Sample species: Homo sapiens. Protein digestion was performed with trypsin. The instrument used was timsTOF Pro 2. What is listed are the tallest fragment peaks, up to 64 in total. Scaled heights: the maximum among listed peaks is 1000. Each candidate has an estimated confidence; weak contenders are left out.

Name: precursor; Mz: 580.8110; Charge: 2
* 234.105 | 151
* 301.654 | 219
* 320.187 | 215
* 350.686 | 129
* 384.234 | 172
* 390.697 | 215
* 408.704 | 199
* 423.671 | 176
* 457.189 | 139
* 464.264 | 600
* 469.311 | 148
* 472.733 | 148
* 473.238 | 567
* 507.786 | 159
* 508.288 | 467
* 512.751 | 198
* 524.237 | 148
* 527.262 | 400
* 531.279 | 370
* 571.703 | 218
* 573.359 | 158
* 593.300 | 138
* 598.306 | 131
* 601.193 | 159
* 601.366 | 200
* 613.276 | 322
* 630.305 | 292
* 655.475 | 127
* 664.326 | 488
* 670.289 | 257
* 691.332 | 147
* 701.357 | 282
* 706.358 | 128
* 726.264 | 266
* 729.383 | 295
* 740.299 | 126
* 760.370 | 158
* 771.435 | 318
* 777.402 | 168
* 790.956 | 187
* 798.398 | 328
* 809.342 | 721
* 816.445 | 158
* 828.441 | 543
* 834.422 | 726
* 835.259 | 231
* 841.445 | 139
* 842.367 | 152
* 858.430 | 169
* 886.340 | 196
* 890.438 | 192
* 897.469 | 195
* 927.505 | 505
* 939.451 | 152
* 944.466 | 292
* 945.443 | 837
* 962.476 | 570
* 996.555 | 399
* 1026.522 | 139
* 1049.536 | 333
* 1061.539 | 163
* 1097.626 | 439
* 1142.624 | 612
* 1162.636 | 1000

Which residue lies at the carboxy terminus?
Glutamine, symbol Q.

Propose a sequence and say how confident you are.
VVQGLHHGVSQ
Probability correct: 99%

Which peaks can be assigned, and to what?
234.105 y2; 527.262 y5; 664.326 y6; 777.402 y7; 834.422 y8; 962.476 y9; 1061.539 y10; 531.279 y10^2+; 771.435 b7; 828.441 b8; 927.505 b9; 464.264 b9^2+; 507.786 b10^2+; 760.370 y7-NH3; 408.704 y8-H2O^2+; 944.466 y9-H2O; 945.443 y9-NH3; 472.733 y9-H2O^2+; 473.238 y9-NH3^2+; 996.555 b10-H2O

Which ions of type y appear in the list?
y2, y5, y6, y7, y8, y9 and y10.